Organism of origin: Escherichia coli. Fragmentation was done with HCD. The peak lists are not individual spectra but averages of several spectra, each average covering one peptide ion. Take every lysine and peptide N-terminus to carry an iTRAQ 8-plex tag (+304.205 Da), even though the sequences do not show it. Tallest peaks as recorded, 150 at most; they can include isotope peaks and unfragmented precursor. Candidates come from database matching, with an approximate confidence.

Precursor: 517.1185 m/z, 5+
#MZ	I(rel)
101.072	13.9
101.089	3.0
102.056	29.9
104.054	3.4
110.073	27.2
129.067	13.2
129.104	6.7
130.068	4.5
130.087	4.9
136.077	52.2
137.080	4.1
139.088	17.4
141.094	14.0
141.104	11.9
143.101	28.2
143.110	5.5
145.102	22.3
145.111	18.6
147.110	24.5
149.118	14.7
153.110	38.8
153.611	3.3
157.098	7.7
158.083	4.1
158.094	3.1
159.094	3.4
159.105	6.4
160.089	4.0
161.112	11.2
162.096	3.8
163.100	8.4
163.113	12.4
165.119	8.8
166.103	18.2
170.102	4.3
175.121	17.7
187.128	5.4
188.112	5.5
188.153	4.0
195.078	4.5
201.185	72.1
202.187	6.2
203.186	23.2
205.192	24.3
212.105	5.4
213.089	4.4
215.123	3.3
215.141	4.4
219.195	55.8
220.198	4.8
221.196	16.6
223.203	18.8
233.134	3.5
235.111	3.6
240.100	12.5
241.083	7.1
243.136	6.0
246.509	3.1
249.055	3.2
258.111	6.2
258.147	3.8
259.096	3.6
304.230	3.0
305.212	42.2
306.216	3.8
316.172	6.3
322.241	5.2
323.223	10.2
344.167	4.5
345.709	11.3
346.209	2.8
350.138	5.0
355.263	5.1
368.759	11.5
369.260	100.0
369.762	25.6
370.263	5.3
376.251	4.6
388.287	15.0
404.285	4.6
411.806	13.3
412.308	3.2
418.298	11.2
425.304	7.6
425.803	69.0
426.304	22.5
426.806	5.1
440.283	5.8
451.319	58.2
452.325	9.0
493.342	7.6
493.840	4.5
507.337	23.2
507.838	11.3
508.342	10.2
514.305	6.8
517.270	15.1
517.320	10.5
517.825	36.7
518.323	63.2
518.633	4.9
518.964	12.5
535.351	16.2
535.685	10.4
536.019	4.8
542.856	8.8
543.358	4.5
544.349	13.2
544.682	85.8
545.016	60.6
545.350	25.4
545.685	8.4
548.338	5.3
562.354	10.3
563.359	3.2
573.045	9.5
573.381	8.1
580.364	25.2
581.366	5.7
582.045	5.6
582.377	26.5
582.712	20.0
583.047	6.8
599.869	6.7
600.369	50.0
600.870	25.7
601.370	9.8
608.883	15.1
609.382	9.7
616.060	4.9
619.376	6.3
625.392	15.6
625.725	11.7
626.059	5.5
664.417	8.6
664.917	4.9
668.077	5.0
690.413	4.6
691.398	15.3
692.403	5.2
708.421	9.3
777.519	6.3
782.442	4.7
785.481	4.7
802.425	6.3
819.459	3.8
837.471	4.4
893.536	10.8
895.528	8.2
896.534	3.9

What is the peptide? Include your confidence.
  KIYADKLEQEK [0.99]

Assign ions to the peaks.
101.072 is imm Q, 102.056 is imm E, 136.077 is imm Y, 137.080 is imm Y isotope, 305.212 is intact tag, 306.216 is intact tag isotope, 345.709 is y3-H2O++, 346.209 is y3-H2O++ isotope, 350.138 is internal YAD, 369.260 is b1++, 369.762 is b1++ isotope, 370.263 is b1++ 2nd isotope, 425.803 is b2++, 426.304 is b2++ isotope, 426.806 is b2++ 2nd isotope, 451.319 is y1, 452.325 is y1 isotope, 507.337 is b3++, 507.838 is b3++ isotope, 508.342 is b3++ 2nd isotope, 542.856 is b4++, 543.358 is b4++ isotope, 544.682 is b6+++, 545.016 is b6+++ isotope, 545.350 is b6+++ 2nd isotope, 545.685 is b6+++ 3rd isotope, 562.354 is y2-H2O, 563.359 is y2-H2O isotope, 580.364 is y2, 581.366 is y2 isotope, 582.377 is b7+++, 582.712 is b7+++ isotope, 583.047 is b7+++ 2nd isotope, 600.369 is b5++, 600.870 is b5++ isotope, 601.370 is b5++ 2nd isotope, 619.376 is internal ADK, 625.392 is b8+++, 625.725 is b8+++ isotope, 626.059 is b8+++ 2nd isotope, 668.077 is b9+++, 690.413 is y3-H2O, 691.398 is y3-NH3, 692.403 is y3-NH3 isotope, 708.421 is y3, 782.442 is internal YADK, 819.459 is y4-H2O, 837.471 is y4

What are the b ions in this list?
b1, b2, b3, b4, b5, b6, b7, b8 and b9.

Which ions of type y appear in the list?
y1, y2, y3 and y4.

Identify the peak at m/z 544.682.
The signal at m/z 544.682 corresponds to b6+++, namely the first 6 residues (KIYADK), charge 3+.